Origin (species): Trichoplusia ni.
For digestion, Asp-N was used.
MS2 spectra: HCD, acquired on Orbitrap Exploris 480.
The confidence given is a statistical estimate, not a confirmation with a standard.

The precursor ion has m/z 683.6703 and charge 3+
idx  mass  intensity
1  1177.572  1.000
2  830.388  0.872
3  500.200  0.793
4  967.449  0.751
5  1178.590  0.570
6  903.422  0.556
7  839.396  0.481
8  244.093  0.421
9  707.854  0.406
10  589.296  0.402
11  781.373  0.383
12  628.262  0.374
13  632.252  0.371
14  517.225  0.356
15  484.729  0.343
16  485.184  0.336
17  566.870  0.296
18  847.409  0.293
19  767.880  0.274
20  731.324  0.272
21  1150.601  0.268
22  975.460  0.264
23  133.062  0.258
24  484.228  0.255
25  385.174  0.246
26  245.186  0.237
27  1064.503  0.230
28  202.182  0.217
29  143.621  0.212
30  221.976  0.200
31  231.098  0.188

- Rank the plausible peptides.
  (+42.01)-SSMHFVVHPLPGTEDQLI
Probability: 0.90
Could also be: n/a

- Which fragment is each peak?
  y2 = 245.186 | b4 = 485.184 | b5 = 632.252 | b6 = 731.324 | b7 = 830.388 | b8 = 967.449 | b8^2 = 484.228 | b9 = 1064.503 | b10^2 = 589.296 | b14^2 = 781.373 | b13-H2O^2 = 707.854 | int(TE) = 231.098 | int(DQ) = 244.093 | int(PGTE) = 385.174 | int(PGTED) = 500.200 | int(PGTEDQ) = 628.262

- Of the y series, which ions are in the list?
  y2.

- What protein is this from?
  HECT-type E3 ubiquitin transferase (LOC113492745, A0A7E5VD20), residues 2 to 19.

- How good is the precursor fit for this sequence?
  The theoretical value, m/z 683.6752, yields a relative error of -7.1 ppm.